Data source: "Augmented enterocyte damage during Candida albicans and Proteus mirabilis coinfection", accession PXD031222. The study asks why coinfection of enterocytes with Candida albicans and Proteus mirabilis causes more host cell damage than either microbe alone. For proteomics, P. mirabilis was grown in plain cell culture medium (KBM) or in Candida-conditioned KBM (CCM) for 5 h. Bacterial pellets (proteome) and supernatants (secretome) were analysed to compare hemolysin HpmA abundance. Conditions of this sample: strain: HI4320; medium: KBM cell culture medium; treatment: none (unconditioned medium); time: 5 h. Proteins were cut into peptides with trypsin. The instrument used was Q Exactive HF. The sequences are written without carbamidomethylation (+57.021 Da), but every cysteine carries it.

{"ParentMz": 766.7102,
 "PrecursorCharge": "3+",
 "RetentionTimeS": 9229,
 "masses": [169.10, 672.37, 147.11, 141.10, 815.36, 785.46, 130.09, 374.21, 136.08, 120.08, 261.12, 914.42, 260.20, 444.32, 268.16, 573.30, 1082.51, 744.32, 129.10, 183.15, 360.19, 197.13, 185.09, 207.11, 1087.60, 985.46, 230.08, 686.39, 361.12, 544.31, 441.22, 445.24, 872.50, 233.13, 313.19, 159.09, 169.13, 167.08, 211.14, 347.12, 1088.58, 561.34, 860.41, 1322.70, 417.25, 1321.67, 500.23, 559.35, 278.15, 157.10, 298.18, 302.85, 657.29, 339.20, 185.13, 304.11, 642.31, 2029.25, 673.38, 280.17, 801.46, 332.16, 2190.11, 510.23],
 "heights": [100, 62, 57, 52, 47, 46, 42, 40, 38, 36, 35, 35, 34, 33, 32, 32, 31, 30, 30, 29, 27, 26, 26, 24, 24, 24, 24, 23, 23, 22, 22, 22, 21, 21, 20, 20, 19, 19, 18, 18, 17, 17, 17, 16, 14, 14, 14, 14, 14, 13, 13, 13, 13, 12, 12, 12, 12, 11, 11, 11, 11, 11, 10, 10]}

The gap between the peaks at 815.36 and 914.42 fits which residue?
Measured gap 99.06 versus residue mass 99.07: a match to valine (V).

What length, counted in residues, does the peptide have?
The peptide has 21 residues.

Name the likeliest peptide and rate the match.
VPYIAQIMNDAPAVASTDYMK
Confidence: 0.99

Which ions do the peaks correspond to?
129.10: y1-H2O
130.09: y1-NH3
136.08: Y immonium
147.11: y1
169.13: a2
197.13: b2
261.12: y2-NH3
268.16: internal-PAV
278.15: y2
304.11: internal-STD
313.19: internal-IAQ
339.20: internal-APAV
360.19: b3
361.12: internal-MND
374.21: internal-PYI
441.22: y3
445.24: internal-PYIA
544.31: b5
573.30: internal-PYIAQ
657.29: y5
672.37: b6
686.39: internal-PYIAQI
744.32: y6
785.46: b7
815.36: y7
914.42: y8
985.46: y9
1082.51: y10

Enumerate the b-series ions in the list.
b2, b3, b5, b6 and b7.

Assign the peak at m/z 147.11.
Ion: y1. m/z: 147.11. Corresponds to the last residue (K), charge 1+.

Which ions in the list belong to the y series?
y1, y2, y3, y5, y6, y7, y8, y9 and y10.

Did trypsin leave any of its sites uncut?
No site was missed.